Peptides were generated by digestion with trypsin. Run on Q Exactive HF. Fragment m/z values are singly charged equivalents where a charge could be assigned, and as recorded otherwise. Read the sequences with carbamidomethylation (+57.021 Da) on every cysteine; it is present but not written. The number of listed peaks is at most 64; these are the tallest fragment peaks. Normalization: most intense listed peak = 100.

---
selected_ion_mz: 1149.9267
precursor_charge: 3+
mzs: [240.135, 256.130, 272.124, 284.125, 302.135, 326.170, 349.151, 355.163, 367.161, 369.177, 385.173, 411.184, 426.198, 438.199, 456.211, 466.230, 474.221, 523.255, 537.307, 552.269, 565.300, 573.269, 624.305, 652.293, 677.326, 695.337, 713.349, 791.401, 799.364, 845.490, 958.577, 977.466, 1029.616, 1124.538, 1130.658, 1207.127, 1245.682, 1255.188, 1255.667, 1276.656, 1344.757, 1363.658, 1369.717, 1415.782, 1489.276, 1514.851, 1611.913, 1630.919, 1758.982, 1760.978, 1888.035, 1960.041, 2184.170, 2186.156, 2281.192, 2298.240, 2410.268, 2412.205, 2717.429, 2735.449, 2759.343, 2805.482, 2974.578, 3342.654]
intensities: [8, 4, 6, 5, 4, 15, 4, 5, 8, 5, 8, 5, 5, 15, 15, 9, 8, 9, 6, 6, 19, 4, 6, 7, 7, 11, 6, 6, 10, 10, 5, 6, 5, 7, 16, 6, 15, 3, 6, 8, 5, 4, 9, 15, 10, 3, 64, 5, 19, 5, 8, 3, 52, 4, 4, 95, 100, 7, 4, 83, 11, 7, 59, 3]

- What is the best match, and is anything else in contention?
  EATTAPAAPEVPEPQAEFPVAVDTAISQEVVKR (0.99)

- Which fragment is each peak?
  - y22, 2410.27
- y25, 2735.45
- y15, 1611.91
- y28, 2974.58
- y20, 2184.17
- PAAPEV internal, 565.30
- y16, 1758.98
- y10, 1130.66
- PEV internal, 326.17
- b5-H2O, 456.21
- y13, 1415.78
- y11, 1245.68
- b8-H2O, 695.34
- y7, 845.49
- PAAPE internal, 466.23
- PEPQA internal, 523.26
- b4-H2O, 385.17
- b5, 474.22
- APA internal, 240.14
- y17, 1888.04
- PEPQAE internal, 652.29
- PEVPE internal, 552.27
- b7-H2O, 624.31
- b8, 713.35
- y12, 1344.76
- y9, 1029.62
- b3-H2O, 284.13
- AAPE internal, 369.18
- y8, 958.58
- EPQ internal, 355.16
- EPQA internal, 426.20
- PQAEF internal, 573.27
- y25-H2O, 2717.43
- b3, 302.14
- y23 2+, 1255.19
- y14, 1514.85

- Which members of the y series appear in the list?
  y7, y8, y9, y10, y11, y12, y13, y14, y15, y16, y17, y20, y22, y23, y25 and y28.

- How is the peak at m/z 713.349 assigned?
  m/z 713.349 represents b8, namely the first 8 residues (EATTAPAA), charge 1+.

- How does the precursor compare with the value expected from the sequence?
  The theoretical value, m/z 1149.9263, yields a relative error of +0.4 ppm.

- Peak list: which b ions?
  b3, b5 and b8.